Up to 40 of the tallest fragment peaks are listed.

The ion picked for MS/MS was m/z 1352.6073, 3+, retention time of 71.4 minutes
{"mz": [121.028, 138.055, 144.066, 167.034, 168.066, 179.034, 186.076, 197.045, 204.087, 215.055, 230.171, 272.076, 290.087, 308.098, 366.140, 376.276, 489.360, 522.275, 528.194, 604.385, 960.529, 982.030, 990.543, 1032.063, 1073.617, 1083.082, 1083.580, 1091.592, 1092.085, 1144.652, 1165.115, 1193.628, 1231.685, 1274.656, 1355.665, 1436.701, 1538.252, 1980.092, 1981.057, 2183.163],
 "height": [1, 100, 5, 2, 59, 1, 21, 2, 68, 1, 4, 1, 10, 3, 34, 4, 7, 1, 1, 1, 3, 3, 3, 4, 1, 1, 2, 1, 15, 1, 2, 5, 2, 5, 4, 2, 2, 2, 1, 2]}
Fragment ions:
376.276  y1
489.360  y2
604.385  y3
960.529  y6
1073.617  y7
1144.652  y8
1231.685  y9
522.275  b2
138.055  oxonium HexNAc fragment
144.066  oxonium HexNAc fragment
168.066  oxonium HexNAc-2H2O
186.076  oxonium HexNAc-H2O
204.087  oxonium HexNAc
290.087  oxonium NeuGc-H2O
308.098  oxonium NeuGc
366.140  oxonium HexHexNAc
528.194  oxonium Hex2HexNAc
990.543  Y0 2+
1092.085  Y1 2+
1165.115  Y1+Fuc 2+
1193.628  Y2 2+
1274.656  Y3 2+
1355.665  Y4 2+
1436.701  Y5 2+
1980.092  Y0
2183.163  Y1
230.171  cleaved tag
Likeliest peptide: (+229.16)-YEN(+2075.73)LSAINNQDIK(+229.16)
Probability: 90%
Also possible: nothing close
PTMs: a TMT 6/10/11-plex tag on the N-terminus, an N-glycan of composition HexNAc4Hex5Fuc1NeuGc1 on N3 and a TMT 6/10/11-plex tag on K13
Formula: C160[13C]8H273N25[15N]2O86
Explained intensity: 94%
Backbone bonds with an ion: 8 of 12
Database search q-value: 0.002

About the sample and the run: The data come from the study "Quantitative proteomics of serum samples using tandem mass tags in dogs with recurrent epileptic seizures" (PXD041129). Sample organism: Canis lupus. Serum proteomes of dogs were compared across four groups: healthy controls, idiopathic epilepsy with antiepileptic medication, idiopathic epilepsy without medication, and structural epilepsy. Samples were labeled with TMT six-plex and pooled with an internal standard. Recorded for this sample: material: serum. Digestion enzyme: trypsin. Run on Q Exactive.